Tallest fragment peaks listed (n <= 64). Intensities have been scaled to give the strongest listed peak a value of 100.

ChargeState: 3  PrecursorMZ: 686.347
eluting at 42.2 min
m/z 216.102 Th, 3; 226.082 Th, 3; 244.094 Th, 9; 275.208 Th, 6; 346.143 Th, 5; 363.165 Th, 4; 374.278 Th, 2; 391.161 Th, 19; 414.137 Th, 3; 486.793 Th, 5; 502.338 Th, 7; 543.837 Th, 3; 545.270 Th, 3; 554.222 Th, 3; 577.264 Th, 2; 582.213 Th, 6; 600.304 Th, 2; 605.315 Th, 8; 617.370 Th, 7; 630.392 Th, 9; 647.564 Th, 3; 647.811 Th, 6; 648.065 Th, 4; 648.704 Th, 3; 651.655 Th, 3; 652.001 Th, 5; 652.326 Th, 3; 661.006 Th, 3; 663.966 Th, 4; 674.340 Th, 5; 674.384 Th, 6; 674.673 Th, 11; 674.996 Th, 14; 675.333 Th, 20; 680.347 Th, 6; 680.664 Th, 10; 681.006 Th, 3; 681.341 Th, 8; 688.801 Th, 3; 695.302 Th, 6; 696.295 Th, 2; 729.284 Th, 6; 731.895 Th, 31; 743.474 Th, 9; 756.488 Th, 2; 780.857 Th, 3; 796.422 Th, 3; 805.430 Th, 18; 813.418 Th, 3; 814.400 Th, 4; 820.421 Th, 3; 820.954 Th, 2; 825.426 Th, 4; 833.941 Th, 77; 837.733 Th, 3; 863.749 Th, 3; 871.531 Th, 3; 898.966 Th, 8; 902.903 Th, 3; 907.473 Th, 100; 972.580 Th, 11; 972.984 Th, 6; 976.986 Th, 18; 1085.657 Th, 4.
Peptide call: NEFGFDDFLTQIQQVKK
Reliability: 0.99
Competing matches: none close
PTMs: none
Formula: C94H141N23O29
Share of listed intensity explained: 64%
Bonds covered: 13 of 16
From protein: Signal recognition particle protein (ffh, A0A444VSZ6)
Position in protein: 325-341
Peak labels: 226.082 = b2-H2O, 244.094 = b2, 275.208 = y2, 363.165 = a3, 374.278 = y3, 391.161 = b3, 486.793 = y8(2+), 502.338 = y4, 605.315 = y15(3+), 630.392 = y5, 674.384 = y11(2+), 680.347 = precursor-H2O(3+), 680.664 = precursor-NH3(3+), 731.895 = y12(2+), 743.474 = y6, 796.422 = y13-H2O(2+), 805.430 = y13(2+), 825.426 = y14-NH3(2+), 833.941 = y14(2+), 871.531 = y7, 898.966 = y15-NH3(2+), 907.473 = y15(2+), 972.580 = y8, 1085.657 = y9

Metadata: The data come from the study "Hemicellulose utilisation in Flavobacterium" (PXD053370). Sample organism: Flavobacterium sp. F52. Experimental condition: material: whole cells; medium: minimal A medium with glucose. Proteins were proteolysed with trypsin. Spectra were acquired on Orbitrap Fusion.